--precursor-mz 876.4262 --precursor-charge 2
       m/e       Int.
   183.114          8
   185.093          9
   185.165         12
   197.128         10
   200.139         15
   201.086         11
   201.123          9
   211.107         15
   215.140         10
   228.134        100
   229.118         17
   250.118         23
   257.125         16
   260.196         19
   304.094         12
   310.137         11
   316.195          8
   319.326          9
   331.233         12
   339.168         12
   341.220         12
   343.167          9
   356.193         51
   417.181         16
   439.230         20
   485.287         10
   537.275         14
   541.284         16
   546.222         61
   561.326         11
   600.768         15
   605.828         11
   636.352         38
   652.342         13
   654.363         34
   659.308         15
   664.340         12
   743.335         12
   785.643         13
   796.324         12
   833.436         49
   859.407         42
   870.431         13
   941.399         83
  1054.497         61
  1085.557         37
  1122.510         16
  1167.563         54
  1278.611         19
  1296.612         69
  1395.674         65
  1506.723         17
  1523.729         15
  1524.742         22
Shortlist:
1. VQQVELIC[Carbamidomethyl]EYNDLK at M+1	0.90
Modified residues: carbamidomethylation on C8; Monoisotopic mass: 1749.8607 Da; Share of listed intensity explained: 52%; Backbone bonds with an ion: 8 of 13; From protein: Putative E3 ubiquitin-protein ligase UBR7 (UBR7, Q8N806)
Marked peaks:
| m/z | ion |
|---|---|
| 200.139 | a(2) |
| 201.123 | int VE-28 |
| 211.107 | b(2)-17 |
| 228.134 | b(2) |
| 229.118 | int VE |
| 257.125 | int QQ |
| 260.196 | y(2) |
| 339.168 | b(3)-17 |
| 356.193 | b(3) |
| 652.342 | y(5) |
| 941.399 | y(7) |
| 1054.497 | y(8) |
| 1167.563 | y(9) |
| 1278.611 | y(10)-18 |
| 1296.612 | y(10) |
| 1395.674 | y(11) |
| 1506.723 | y(12)-17 |
| 1523.729 | y(12) |
| 1524.742 | y(12) M+1 |

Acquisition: Species of origin: Homo sapiens. Sample conditions: material: cell lysate tryptic digest; method: 1D RP UHPLC-MS/MS, 360 min gradient. The proteins underwent trypsin digestion. The peptide ions were fragmented by HCD.